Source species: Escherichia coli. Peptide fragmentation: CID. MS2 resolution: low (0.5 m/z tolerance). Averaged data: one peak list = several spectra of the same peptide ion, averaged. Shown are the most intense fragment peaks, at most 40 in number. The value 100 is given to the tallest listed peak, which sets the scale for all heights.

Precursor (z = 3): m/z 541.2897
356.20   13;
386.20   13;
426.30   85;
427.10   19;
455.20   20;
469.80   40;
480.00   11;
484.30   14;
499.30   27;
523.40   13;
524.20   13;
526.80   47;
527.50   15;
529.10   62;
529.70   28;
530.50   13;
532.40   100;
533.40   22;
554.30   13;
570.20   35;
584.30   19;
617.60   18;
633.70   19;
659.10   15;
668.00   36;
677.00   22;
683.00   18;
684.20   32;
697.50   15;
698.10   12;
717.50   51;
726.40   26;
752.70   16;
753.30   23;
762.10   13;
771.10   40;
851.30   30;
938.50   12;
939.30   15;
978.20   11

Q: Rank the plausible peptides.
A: VAVTGAGQSPALDVTVH
Estimated confidence: high

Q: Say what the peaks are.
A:
356.20,y3+
386.20,b9++
426.30,y8++
455.20,y4+
469.80,y9++
499.30,b6+
526.80,b12++
570.20,y5+
584.30,b13++
633.70,b14++
677.00,y14++
684.20,b8+ or b15++
726.40,y15++
762.10,y16++
771.10,b9+
851.30,y8+
938.50,y9+
939.30,b11+

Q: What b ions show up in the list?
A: b6, b9, b11, b12, b13 and b14.

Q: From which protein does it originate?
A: Glutamate--tRNA ligase (gltX, P04805), residues 430 to 446.

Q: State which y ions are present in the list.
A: y3, y4, y5, y8, y9, y14, y15 and y16.